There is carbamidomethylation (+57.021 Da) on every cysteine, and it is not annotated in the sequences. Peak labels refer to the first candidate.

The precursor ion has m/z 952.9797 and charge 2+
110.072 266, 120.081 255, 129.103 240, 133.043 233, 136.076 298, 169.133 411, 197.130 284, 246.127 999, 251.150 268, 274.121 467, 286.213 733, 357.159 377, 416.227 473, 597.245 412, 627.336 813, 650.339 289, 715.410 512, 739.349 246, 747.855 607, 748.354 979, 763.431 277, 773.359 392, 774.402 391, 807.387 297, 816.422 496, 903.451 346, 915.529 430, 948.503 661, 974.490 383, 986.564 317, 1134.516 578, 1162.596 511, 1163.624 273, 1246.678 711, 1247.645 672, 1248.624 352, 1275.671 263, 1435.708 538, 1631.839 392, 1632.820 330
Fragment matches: 948.503 (y9), 1162.596 (y11 +DV), 1275.671 (y12 +I), 1435.708 (y13 +C), 1631.839 (y15 +PV), 816.422 (y15^2), 274.121 (b2 +CL), 129.103 (y1-18), 133.043 (a1), 246.127 (a2), 357.159 (internal PVC)
Peptide matches:
1. CLPVCIDVGTDNTSLLK - high
Matched intensity: 29%; Backbone bonds with an ion: 5 of 16; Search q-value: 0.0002; Protein: Malic enzyme (LOC121108229, A0A8V0YCT5); Location: 192-208; Taxon: Gallus gallus; Measured neutral mass: 1903.945 Da

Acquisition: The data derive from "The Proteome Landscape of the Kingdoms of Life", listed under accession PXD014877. A survey of the proteomes of about 100 taxonomically diverse organisms from all kingdoms of life (bacteria, archaea, protists, fungi, plants, animals), measured with one standardized workflow using a microstructured chromatography column. Eukaryotic digests were split into 8 high-pH reversed-phase fractions, while prokaryotes were measured as single runs. The data are used to compare proteome composition across species and to train peptide property prediction. The sample: organism: Gallus gallus; fraction: high-pH fraction 7. Protease for the digest: trypsin. Recorded with HCD fragmentation (instrument: Q Exactive).